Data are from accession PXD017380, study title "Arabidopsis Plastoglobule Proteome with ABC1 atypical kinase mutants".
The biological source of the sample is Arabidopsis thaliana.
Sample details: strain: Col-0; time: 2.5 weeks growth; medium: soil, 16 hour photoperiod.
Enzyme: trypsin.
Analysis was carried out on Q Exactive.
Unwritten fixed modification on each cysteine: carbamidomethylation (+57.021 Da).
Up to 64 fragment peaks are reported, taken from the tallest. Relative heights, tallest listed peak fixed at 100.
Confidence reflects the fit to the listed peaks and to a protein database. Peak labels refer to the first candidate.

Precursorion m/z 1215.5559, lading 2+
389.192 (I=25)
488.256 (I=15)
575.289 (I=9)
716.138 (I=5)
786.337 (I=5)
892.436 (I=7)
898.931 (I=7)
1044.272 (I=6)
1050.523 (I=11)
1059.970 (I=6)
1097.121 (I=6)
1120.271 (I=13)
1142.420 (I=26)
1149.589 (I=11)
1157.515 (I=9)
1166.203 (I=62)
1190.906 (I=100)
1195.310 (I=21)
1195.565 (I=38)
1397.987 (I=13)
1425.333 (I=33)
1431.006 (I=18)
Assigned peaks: nothing assigned
Peptide call: no confident match
Observed mass: 2429.097 Da